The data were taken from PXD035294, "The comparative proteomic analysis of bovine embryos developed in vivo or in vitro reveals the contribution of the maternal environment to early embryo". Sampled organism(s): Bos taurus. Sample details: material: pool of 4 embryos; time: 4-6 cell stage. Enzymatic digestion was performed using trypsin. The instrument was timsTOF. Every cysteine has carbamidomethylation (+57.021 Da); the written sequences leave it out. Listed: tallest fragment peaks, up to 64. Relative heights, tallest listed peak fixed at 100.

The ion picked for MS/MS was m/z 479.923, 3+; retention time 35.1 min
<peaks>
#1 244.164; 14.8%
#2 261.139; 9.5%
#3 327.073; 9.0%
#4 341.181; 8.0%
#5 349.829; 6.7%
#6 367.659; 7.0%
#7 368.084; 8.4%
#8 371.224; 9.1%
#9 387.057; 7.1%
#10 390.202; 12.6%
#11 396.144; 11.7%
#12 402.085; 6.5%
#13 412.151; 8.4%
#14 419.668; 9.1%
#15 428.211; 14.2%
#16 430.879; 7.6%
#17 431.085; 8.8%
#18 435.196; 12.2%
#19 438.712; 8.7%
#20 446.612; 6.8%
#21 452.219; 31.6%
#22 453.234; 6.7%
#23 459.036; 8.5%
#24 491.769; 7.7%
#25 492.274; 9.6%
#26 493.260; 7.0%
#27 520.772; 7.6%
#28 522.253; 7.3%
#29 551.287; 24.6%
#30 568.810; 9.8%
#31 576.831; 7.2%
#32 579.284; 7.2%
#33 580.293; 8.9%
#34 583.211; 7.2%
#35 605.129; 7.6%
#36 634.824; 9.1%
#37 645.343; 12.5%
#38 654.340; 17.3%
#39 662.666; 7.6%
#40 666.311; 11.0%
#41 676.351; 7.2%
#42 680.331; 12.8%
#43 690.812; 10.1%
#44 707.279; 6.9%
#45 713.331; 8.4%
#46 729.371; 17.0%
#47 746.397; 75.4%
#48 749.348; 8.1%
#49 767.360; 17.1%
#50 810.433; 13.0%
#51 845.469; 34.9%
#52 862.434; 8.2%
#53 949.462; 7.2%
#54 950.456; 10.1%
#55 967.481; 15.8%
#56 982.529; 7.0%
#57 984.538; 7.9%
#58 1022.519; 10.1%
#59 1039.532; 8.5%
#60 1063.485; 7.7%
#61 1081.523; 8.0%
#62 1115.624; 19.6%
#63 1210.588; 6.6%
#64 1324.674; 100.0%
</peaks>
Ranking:
* IGDLGHVTSISNPK	90%
Chemical formula: C62H104N18O21
Theoretical neutral mass: 1436.7623 Da
Bonds covered: 5 of 13
Taxon: Bos taurus
Residues whose order the peaks leave open: G2-G5, T8-N12, P13-K14
Ion assignments: 244.164 y2 | 341.181 y3-NH3 | 428.211 y4-NH3 | 491.769 y9++ | 654.340 y13-NH3++ | 729.371 y7-NH3 | 746.397 y7 | 845.469 y8 | 862.434 b9-H2O | 982.529 y9 | 1022.519 y10-NH3 | 1324.674 y13